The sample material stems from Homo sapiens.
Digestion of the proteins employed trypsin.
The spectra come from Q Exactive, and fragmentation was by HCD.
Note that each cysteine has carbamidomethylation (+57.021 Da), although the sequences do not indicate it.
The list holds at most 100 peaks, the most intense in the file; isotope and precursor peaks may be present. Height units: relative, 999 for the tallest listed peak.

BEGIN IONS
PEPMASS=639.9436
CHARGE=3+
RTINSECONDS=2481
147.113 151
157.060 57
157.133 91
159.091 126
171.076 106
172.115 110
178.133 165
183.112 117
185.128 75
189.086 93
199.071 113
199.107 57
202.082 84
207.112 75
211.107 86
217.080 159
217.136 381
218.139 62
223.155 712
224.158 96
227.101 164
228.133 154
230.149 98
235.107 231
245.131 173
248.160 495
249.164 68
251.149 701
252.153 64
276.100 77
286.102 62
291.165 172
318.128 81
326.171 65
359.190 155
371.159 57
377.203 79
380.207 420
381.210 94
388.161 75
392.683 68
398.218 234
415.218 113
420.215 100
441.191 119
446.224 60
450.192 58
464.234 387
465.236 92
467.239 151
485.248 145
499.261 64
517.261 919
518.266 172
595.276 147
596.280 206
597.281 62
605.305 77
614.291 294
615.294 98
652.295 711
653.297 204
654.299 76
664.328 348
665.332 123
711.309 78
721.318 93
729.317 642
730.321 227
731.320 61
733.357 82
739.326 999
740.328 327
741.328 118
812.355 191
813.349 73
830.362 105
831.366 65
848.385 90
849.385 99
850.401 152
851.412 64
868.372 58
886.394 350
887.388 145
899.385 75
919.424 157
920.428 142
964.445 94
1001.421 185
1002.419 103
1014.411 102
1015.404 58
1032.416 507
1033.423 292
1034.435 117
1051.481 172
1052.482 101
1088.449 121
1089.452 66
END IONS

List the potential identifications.
HIFSEDTSDFSGMSETK, 99%

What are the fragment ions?
m/z 147.11: y1
m/z 248.16: y2
m/z 377.20: y3
m/z 464.23: y4
m/z 595.28: y5
m/z 652.30: y6
m/z 739.33: y7
m/z 886.39: y8
m/z 1001.42: y9
m/z 1088.45: y10
m/z 251.15: b2
m/z 398.22: b3
m/z 485.25: b4
m/z 614.29: b5
m/z 729.32: b6
m/z 830.36: b7
m/z 1032.42: b9
m/z 230.15: y2-18
m/z 359.19: y3-18
m/z 446.22: y4-18
m/z 721.32: y7-18
m/z 380.21: b3-18
m/z 467.24: b4-18
m/z 596.28: b5-18
m/z 711.31: b6-18
m/z 812.36: b7-18
m/z 899.39: b8-18
m/z 450.19: b8-18^2
m/z 1014.41: b9-18
m/z 223.16: a2
m/z 171.08: int(TS-18)
m/z 189.09: int(TS)
m/z 199.07: int(SE-18)
m/z 207.11: int(FS-28)
m/z 217.08: int(SE)
m/z 235.11: int(FS)
m/z 276.10: int(SGM)
m/z 318.13: int(SET)
m/z 224.16: a2+i
m/z 249.16: y2+i
m/z 252.15: b2+i
m/z 381.21: b3-18+i
m/z 465.24: y4+i
m/z 597.28: b5-18+i
m/z 615.29: b5+i
m/z 653.30: y6+i
m/z 654.30: y6+2i
m/z 730.32: b6+i
m/z 731.32: b6+2i
m/z 740.33: y7+i
m/z 741.33: y7+2i
m/z 831.37: b7+i
m/z 1002.42: y9+i
m/z 1033.42: b9+i
m/z 1034.44: b9+2i
m/z 1089.45: y10+i

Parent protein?
Serpin B5 (SERPINB5, P36952), residues 295 to 311.

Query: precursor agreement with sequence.
Against the calculated m/z of 639.9439, the error is -0.4 ppm.